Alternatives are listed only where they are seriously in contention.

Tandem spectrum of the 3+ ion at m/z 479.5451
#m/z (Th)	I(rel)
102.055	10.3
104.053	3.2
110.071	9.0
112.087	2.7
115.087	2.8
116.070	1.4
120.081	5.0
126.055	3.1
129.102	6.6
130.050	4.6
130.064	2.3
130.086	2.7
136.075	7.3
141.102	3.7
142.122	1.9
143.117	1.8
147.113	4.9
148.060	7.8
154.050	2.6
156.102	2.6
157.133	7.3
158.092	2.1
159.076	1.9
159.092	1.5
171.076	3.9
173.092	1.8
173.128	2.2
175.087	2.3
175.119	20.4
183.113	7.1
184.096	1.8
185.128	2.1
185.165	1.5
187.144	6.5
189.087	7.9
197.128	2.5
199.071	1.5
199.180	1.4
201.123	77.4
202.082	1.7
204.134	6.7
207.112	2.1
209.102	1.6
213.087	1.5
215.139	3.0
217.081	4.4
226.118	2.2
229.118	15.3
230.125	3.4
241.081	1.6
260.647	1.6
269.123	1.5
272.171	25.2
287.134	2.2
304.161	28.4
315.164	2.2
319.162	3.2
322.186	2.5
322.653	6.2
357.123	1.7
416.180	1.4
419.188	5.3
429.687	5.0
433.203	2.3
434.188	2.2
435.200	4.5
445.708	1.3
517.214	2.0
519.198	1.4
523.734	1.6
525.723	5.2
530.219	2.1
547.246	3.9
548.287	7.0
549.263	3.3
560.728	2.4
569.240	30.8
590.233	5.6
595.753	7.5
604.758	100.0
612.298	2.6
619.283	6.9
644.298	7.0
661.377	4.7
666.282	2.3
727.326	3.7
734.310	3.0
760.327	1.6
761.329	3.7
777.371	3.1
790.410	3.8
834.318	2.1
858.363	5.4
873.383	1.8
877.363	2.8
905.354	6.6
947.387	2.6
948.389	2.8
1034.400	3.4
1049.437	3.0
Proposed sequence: DLASC[Carbamidomethyl]RDWEER, 99%
Modified residues: carbamidomethylation on C5; Calculated monoisotopic mass: 1435.6150 Da; Precursor error: -1.1 ppm; Matched intensity: 54%; Backbone bonds with an ion: 9 of 10; Residues the ladder does not order: D1-L2
Fragment ions:
ion	m/z
imm. E	102.055
imm. R-NH3	112.087
int. LA-CO	157.133
y1-NH3	158.092
int. AS	159.076
imm. W	159.092
y1	175.119
int. LA	185.128
a2	201.123
b2	229.118
y2-NH3	287.134
y2	304.161
y3-NH3	416.180
y3	433.203
y6++	445.708
y7-NH3++	517.214
int. SC[Carbamidomethyl]RD	519.198
y7++	525.723
y8-NH3++	560.728
y8++	569.240
y9-H2O++	595.753
y9++	604.758
y4	619.283
y5	734.310
y6-NH3	873.383

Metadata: The material is from Homo sapiens. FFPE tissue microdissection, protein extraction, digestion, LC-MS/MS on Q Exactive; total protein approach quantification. Sample conditions: material: colorectal tissue, microdissected cells (FFPE); clinical group: adenoma. Digestion of the proteins employed trypsin. For these spectra the fragmentation method was HCD.